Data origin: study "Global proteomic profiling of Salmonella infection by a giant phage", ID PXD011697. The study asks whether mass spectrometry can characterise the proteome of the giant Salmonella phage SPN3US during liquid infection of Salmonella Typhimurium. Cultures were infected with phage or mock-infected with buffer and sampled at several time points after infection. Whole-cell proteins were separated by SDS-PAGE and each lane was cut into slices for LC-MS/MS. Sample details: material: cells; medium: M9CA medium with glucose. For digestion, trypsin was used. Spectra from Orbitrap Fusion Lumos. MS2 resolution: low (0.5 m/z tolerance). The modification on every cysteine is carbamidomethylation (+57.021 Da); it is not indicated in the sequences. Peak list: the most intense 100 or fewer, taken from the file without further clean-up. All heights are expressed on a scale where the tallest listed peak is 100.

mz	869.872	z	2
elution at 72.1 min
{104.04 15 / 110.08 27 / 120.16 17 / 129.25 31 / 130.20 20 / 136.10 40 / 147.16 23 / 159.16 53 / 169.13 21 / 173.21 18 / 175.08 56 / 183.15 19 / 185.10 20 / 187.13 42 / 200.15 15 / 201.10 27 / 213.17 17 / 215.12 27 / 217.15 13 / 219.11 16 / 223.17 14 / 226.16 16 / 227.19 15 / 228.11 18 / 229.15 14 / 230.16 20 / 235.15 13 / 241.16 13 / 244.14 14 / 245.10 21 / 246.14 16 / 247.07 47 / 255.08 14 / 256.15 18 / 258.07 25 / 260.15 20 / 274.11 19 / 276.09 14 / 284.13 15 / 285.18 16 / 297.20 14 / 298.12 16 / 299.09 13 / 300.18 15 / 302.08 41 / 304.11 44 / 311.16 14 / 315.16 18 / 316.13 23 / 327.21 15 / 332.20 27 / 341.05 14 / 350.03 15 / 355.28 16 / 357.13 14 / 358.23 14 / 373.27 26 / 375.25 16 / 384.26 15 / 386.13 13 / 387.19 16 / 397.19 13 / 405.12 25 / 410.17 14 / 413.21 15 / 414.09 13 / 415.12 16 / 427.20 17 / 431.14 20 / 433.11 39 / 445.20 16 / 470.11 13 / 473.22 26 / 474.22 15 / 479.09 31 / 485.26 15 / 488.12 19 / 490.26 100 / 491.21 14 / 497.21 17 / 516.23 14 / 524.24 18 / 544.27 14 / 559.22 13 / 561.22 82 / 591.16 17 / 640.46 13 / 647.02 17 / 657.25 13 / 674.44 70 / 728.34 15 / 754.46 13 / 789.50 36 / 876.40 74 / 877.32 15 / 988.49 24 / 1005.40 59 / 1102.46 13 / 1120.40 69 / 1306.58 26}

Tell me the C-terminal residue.
Arginine [R].

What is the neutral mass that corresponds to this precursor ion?
Multiplying (m/z − 1.00728) by 2 gives a neutral mass of 1737.729 Da.

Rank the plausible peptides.
MDGEWDESDIAPFAR (0.99)

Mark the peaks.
{"120.16": "imm. F", "159.16": "imm. W", "175.08": "y1", "219.11": "a2", "228.11": "y2-H2O", "246.14": "y2", "247.07": "b2", "276.09": "a3", "304.11": "b3", "405.12": "a4", "415.12": "b4-H2O", "433.11": "b4", "473.22": "y4-NH3", "490.26": "y4", "491.21": "y4 13C", "544.27": "y5-NH3", "561.22": "y5", "591.16": "a5", "674.44": "y6", "789.50": "y7", "876.40": "y8", "877.32": "y8 13C", "988.49": "y9-NH3", "1005.40": "y9", "1102.46": "y10-H2O", "1120.40": "y10", "1306.58": "y11"}

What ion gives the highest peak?
The signal at m/z 490.26 is annotated y4: the last 4 residues (PFAR), charge 1+.